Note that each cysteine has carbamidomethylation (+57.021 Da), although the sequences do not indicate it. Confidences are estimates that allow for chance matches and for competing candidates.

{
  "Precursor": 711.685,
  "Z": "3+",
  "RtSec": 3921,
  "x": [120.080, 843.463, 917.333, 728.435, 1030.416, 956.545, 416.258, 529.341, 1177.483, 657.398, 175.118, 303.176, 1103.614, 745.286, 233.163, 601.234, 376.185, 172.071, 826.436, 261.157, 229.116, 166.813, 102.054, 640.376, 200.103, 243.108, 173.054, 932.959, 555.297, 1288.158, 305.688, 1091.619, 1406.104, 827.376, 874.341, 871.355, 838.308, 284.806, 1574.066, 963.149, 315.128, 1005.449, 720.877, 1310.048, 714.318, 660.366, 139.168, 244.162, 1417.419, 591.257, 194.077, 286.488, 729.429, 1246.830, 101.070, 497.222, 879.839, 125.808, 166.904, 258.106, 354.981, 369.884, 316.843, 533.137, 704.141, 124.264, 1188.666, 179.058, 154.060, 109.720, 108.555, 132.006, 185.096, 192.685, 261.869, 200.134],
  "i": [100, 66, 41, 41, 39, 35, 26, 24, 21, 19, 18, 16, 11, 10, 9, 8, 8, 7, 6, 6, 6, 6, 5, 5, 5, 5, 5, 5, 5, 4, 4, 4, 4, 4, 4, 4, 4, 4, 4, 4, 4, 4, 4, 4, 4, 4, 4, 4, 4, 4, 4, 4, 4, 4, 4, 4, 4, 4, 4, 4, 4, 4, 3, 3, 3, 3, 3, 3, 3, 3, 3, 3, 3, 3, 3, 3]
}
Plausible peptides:
  [Carbamyl]-EGSFHSNDLFLDAQLLQR [0.99]
Modified residues: carbamylation on the N-terminus | Formula: C93H141N27O31 | Calculated monoisotopic mass: 2132.0287 Da | Intensity explained: 72% | Bonds covered: 12 of 17 | From protein: GTPase IMAP family member 5 (GIMAP5, Q96F15) | Position in protein: 215-232 | Species: Homo sapiens | Precursor neutral mass: 2132.033 Da
Peak annotations:
immonium Q: 101.070
immonium E: 102.054
immonium F: 120.080
b1: 173.054
y1: 175.118
internal-AQ: 200.103
internal-DL: 229.116
internal-LF-CO: 233.163
internal-LF: 261.157
y2: 303.176
internal-DAQ: 315.128
internal-DLF: 376.185
y3: 416.258
y4: 529.341
b5: 601.234
y5-NH3: 640.376
y5: 657.398
y6: 728.435
y7-NH3: 826.436
y7: 843.463
b8: 917.333
y8: 956.545
b9: 1030.416
y9: 1103.614
b10: 1177.483

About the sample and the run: The sample material stems from Homo sapiens. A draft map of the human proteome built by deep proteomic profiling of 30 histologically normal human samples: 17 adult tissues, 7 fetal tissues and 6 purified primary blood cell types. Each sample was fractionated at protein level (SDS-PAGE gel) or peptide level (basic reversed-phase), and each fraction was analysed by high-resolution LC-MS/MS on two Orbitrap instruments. The sample: clinical group: histologically normal; time: adult; material: CD4+ T cells; extract: basic reversed-phase peptide fractionation; method: basic reversed-phase fractionation, LTQ Orbitrap Velos; fraction: 24. The enzyme used for digestion was trypsin. MS2 fragmentation method: HCD.